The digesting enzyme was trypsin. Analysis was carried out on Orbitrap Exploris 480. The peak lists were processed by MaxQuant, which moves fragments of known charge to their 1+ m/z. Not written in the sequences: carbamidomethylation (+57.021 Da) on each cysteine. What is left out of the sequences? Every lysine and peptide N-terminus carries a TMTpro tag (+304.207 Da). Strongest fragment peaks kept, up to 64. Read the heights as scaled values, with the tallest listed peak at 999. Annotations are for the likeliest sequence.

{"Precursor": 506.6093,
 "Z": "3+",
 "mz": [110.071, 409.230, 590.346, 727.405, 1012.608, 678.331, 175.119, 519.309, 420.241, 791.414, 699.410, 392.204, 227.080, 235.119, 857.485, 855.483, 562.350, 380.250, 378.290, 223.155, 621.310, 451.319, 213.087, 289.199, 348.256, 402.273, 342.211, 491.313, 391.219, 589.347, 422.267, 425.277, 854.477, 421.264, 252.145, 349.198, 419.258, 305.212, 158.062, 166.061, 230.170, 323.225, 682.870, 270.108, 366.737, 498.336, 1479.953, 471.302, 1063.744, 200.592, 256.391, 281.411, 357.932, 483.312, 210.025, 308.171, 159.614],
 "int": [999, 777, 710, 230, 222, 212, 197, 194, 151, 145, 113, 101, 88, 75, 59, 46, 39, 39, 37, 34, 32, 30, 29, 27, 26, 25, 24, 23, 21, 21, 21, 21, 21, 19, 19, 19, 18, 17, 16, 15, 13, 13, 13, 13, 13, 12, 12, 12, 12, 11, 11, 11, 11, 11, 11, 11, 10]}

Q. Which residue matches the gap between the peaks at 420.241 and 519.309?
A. Gap: 99.068 | Match: valine (V) | Residue mass: 99.068

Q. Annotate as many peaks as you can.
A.
* 110.07 = immonium H
* 409.23 = y3
* 590.35 = b3
* 727.41 = b4
* 678.33 = y6
* 175.12 = y1
* 519.31 = b2
* 420.24 = b1
* 791.41 = y7
* 699.41 = a4
* 392.20 = y3-NH3
* 235.12 = int PH
* 562.35 = a3
* 621.31 = y5
* 213.09 = int PD
* 491.31 = a2
* 391.22 = y3-H2O
* 305.21 = intact tag
* 270.11 = int GPD
* 308.17 = int VAH

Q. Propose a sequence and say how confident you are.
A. DVAHLGPDPHR 99%

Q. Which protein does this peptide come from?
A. Dihydropyrimidinase-related protein 2 (Dpysl2, A0A8I6ANE0), residues 70 to 80.

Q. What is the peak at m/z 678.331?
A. Identity of m/z 678.331: y6 - the last 6 residues (GPDPHR), charge 1+.

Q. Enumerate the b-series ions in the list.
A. b1, b2, b3 and b4.